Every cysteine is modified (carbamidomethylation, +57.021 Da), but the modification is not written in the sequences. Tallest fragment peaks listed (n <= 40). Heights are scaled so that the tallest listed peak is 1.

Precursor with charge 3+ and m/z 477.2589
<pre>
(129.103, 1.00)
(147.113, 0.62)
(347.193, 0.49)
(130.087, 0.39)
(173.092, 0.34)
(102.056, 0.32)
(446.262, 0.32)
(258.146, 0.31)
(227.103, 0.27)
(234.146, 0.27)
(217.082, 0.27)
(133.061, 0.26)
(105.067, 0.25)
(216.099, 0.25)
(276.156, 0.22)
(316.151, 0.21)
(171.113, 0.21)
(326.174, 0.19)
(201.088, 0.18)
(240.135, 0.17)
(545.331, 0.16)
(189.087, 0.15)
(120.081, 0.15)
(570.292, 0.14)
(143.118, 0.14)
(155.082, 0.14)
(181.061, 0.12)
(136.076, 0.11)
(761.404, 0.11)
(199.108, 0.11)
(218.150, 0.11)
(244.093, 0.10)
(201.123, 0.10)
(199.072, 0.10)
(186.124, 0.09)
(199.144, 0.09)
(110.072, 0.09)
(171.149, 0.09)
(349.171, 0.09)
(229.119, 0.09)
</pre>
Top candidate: SQKPEVSEVVAEK
Confidence: very likely, 90%
Also possible: n/a
PTMs: none
Monoisotopic mass: 1428.7460 Da
Bond coverage: 8 of 12
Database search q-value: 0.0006
Protein: Stretchin-Mlck, isoform U (Strn-Mlck, A0A0B4KG35)
Precursor neutral mass: 1428.755 Da
Residues whose order the peaks leave open: S1-Q2, K3-E5, S7-E8
Explained peaks:
mz,ion
129.103,y1-H2O
147.113,y1
347.193,y3
130.087,y1-NH3
102.056,immonium E
446.262,y4
258.146,y2-H2O
216.099,b2
276.156,y2
316.151,int EVS
326.174,b6-H2O++
545.331,y5
570.292,b5
761.404,y7
199.072,b2-NH3

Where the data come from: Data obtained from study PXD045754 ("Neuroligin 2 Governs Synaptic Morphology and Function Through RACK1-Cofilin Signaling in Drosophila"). The specimen is from Drosophila melanogaster. Proteins were subjected to digestion with trypsin. Instrument: Q Exactive (fragmentation by HCD).